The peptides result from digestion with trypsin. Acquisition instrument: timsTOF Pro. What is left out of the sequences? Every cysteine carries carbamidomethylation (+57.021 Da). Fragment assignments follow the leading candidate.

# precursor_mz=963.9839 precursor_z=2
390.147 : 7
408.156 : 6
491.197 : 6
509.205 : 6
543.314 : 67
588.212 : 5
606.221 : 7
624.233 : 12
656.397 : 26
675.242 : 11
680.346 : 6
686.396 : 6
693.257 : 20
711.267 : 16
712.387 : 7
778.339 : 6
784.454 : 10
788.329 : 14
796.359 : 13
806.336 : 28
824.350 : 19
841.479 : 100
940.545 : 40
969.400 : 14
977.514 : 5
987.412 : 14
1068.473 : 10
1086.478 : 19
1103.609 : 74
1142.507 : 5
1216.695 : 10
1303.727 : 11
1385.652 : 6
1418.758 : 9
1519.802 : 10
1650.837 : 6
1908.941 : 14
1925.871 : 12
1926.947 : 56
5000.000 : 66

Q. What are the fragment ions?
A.
ion	m/z
y5	543.314
y6 +L	656.397
y7 +Q	784.454
y8 +G	841.479
y9 +V	940.545
y10 +Y	1103.609
y11 +I	1216.695
y12 +S	1303.727
y13 +D	1418.758
y14 +T	1519.802
y15 +M	1650.837
b3 +EFM	408.156
b4 +T	509.205
b5 +D	624.233
b6 +S	711.267
b7 +I	824.350
b8 +Y	987.412
b9 +V	1086.478
b3-H2O	390.147
b4-H2O	491.197
b5-H2O	606.221
b6-H2O	693.257
b7-H2O	806.336
b8-H2O	969.400
b9-H2O	1068.473
a7	796.359
precursor	1926.947

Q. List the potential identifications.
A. EFMTDSIYVGQLPADIK, high

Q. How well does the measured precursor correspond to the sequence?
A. Referenced to the computed m/z of 963.9795, the error is +4.6 ppm.